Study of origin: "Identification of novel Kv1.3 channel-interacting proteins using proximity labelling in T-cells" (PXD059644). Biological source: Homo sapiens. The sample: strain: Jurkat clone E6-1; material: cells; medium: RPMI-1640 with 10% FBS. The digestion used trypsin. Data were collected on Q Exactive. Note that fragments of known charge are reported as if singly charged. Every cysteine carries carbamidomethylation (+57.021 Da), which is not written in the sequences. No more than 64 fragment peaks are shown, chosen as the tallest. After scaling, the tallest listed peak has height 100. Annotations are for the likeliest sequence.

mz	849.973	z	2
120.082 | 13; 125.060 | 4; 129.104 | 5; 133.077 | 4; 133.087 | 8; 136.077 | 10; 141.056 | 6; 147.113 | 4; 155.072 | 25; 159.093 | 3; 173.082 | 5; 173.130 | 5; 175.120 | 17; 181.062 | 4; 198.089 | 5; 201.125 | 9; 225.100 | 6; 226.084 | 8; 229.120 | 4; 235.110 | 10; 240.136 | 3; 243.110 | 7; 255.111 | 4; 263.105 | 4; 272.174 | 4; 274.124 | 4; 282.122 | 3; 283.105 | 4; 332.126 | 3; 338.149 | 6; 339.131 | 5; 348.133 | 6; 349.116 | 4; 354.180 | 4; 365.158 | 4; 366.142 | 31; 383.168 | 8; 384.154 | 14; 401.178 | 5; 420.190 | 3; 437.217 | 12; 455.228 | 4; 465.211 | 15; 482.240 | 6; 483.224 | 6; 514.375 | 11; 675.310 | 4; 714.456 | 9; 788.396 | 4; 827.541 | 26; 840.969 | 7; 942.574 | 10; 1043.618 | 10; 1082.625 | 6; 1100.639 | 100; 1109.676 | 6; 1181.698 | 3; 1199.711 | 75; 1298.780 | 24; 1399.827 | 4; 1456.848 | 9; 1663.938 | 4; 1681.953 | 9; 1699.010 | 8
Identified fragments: y1 +R 175.120 | y4 +LLL 514.375 | y6 +AE 714.456 | y7 +I 827.541 | y8 +D 942.574 | y9 +T 1043.618 | y10 +G 1100.639 | y11 +V 1199.711 | y12 +V 1298.780 | y13 +T 1399.827 | y14 +G 1456.848 | b2 +QN 243.110 | b4 +GT 401.178 | y10-18 1082.625 | y11-18 1181.698 | b2-18 225.100 | b2-17 226.084 | b3-18 282.122 | b3-17 283.105 | b4-18 383.168 | b4-17 384.154 | b5-18 482.240 | b5-17 483.224 | prec-18^2 840.969 | internal TV-28 173.130 | internal TV 201.125 | internal DI 229.120
Sequence: QNGTVVGTDIAELLLR
How sure: confident
Modifications: none
Monoisotopic mass: 1697.9312 Da
Intensity explained: 60%
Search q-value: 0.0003
Source protein: Protein transport protein Sec16A (SEC16A, O15027)
Taxon: Homo sapiens
Neutral mass: 1697.931 Da
Residues the ladder does not order: Q1-N2, A11-E12